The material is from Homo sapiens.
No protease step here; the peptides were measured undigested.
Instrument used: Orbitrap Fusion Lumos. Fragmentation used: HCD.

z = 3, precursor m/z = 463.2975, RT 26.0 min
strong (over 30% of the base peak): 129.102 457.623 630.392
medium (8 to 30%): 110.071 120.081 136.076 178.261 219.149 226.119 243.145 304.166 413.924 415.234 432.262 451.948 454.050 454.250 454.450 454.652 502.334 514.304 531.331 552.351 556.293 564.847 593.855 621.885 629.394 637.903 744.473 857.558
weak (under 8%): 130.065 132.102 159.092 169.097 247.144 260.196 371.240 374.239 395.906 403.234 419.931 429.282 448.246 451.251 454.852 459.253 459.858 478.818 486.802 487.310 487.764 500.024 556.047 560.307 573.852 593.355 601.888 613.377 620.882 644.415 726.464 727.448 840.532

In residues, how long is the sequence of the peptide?
The peptide has 12 residues.

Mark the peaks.
y1 (132.102) | y2 (260.196) | y3 (374.239) | y4 (502.334) | y6 (744.473) | y7 (857.558) | y7²⁺ (429.282) | y8²⁺ (478.818) | y9²⁺ (552.351) | y10²⁺ (601.888) | y11²⁺ (630.392) | b4 (432.262) | b5 (531.331) | b6 (644.415) | b10²⁺ (564.847) | y6-NH3 (727.448) | y7-NH3 (840.532) | y11-NH3²⁺ (621.885) | b2-NH3 (169.097) | b4-NH3 (415.234) | b5-NH3 (514.304) | precursor-NH3³⁺ (457.623) | int. VF-CO (219.149) | int. NK (243.145) | int. VF (247.144) | int. GVF (304.166) | int. NKK (371.240) | int. GVFV (403.234) | immonium F (120.081)

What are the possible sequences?
  KGVFVLNKKNKL 99%

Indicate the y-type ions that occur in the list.
y1, y2, y3, y4, y6, y7, y8, y9, y10 and y11.

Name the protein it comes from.
Complement C3 (C3, P01024), residues 600 to 611 (not unique: other genes encoding it, 1).

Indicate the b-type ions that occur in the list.
b4, b5, b6 and b10.